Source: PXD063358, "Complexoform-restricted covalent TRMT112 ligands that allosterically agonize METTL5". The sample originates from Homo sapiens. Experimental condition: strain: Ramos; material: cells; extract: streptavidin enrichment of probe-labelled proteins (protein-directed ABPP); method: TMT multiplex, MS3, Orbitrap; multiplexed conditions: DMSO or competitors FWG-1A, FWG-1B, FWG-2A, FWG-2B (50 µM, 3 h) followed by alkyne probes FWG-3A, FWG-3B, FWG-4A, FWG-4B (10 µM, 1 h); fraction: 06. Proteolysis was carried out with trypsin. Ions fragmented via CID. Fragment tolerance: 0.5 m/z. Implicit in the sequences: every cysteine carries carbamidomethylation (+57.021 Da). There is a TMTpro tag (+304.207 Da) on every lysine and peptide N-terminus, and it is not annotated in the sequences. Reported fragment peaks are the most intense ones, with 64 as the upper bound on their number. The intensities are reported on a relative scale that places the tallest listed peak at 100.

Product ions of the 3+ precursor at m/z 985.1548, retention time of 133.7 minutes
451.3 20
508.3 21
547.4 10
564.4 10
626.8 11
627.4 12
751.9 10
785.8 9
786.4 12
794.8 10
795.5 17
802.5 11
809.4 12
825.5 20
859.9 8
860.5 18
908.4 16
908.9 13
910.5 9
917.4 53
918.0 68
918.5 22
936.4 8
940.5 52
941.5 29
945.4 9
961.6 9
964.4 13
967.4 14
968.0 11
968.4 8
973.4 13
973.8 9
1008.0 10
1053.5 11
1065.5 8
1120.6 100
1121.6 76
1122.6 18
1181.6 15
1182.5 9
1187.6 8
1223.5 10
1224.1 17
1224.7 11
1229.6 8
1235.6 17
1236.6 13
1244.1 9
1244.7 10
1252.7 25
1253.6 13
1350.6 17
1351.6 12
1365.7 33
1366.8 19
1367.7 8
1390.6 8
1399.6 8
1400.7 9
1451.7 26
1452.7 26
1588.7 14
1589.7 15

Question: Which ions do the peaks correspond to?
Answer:
508.3 y4
809.4 y6 +WD
910.5 y7 +T
1120.6 y9 +PL
1235.6 y10 +D
1350.6 y11 +D
1451.7 y12 +T
1588.7 y13 +H
794.8 y13^2+
1008.0 y17^2+
547.4 b2 +EI
825.5 b4 +YD
940.5 b5 +D
1053.5 b6 +L
1181.6 b7 +Q
1252.7 b8 +A
1365.7 b9 +L
751.9 b10^2+ +H
802.5 b11^2+ +T
859.9 b12^2+ +D
917.4 b13^2+ +D
1224.1 b18^2+
1224.7 a8
941.5 b5 isotope
1121.6 y9 isotope
1182.5 b7 isotope
1236.6 y10 isotope
1253.6 b8 isotope
1351.6 y11 isotope
1366.8 b9 isotope
1452.7 y12 isotope
1589.7 y13 isotope

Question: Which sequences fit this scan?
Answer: EIYDDLQALHTDDPLTWDYVAR
Estimated confidence: firm

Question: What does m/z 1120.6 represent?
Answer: The signal at m/z 1120.6 is annotated y9: the last 9 residues (PLTWDYVAR), charge 1+.

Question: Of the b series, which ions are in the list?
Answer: b2, b4, b5, b6, b7, b8, b9, b10, b11, b12, b13 and b18.

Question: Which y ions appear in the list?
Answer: y4, y6, y7, y9, y10, y11, y12, y13 and y17.

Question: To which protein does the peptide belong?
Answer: U3 small nucleolar RNA-associated protein 6 homolog (UTP6, Q9NYH9), residues 258 to 279.